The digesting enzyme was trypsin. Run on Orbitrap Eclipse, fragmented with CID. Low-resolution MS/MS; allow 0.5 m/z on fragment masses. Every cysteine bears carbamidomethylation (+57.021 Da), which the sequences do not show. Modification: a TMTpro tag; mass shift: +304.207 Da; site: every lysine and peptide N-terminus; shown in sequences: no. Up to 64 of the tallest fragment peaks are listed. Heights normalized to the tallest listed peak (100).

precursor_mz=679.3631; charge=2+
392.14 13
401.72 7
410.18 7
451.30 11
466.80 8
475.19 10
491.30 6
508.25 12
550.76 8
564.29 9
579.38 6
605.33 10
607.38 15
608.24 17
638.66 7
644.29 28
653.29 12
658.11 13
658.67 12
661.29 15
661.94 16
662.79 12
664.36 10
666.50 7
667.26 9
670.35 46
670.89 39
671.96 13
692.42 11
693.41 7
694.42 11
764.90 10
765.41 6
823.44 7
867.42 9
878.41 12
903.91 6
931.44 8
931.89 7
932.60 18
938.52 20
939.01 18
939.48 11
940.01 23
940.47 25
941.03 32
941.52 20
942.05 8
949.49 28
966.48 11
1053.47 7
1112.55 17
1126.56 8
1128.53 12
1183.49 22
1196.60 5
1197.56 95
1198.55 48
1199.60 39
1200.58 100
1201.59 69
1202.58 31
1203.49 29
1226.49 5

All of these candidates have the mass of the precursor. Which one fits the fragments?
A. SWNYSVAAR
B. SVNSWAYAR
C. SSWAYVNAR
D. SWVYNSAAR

Answer: B, SVNSWAYAR.

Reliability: 99%
Peak identities: 670.35 = parent-H2O^2, 949.49 = b6, 1183.49 = b8, 1112.55 = b7, 392.14 = b1, 878.41 = b5, 692.42 = b4, 966.48 = y8, 605.33 = b3, 867.42 = y7, 931.44 = b6-H2O, 666.50 = y5, 491.30 = b2